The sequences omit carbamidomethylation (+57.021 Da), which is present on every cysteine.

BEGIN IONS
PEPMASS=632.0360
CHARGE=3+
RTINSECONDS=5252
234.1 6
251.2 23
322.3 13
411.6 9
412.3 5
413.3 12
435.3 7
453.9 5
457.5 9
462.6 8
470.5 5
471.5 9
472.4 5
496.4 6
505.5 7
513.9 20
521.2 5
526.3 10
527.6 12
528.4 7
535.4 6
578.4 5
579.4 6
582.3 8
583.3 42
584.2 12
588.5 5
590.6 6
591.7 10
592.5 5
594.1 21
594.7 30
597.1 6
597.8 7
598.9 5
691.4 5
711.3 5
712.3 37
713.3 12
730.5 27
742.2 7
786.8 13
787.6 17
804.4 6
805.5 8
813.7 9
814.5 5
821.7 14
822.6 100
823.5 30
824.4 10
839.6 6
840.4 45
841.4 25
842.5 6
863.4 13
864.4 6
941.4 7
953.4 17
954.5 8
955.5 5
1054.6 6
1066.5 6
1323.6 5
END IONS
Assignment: LHAIK[Label:13C(6)15N(2)]EQLIQEGLLDR[Label:13C(6)15N(4)]
Confidence in the match: 99%
Close rivals: none found
Mods: a heavy SILAC label on K5 and a heavy SILAC label on R16
Precursor error: +3.1 ppm
Intensity explained: 60%
Backbone bonds with an ion: 13 of 15
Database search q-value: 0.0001
Species: Homo sapiens
Neutral mass: 1893.086 Da
Peak annotations: 251.2 is b2 | 322.3 is b3 | 413.3 is y3 | 435.3 is b4 | 471.5 is b8^2+ | 526.3 is y4 | 583.3 is y5 | 584.2 is y5 isotope | 591.7 is b10^2+ | 594.7 is y15^3+ | 597.8 is y10^2+ | 712.3 is y6 | 713.3 is y6 isotope | 730.5 is y12^2+ | 786.8 is y13^2+ | 813.7 is y14-H2O^2+ | 822.6 is y14^2+ | 840.4 is y7 | 841.4 is y7 isotope | 941.4 is b8 | 953.4 is y8 | 954.5 is y8 isotope | 1054.6 is b9 | 1066.5 is y9 | 1323.6 is y11

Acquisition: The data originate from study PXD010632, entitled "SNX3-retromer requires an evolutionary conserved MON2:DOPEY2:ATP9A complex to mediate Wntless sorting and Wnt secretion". The specimen is from Homo sapiens. Sample conditions: strain: RPE-1; material: cell lysate; extract: GFP nanotrap immunoprecipitation; silac channels: GFP (light), GFP-SNX3 (medium), GFP-SNX12 (heavy). The peptides result from digestion with trypsin. MS instrument: LTQ Orbitrap Velos | fragmentation: CID. The fragment scans are low resolution (about ±0.5 m/z).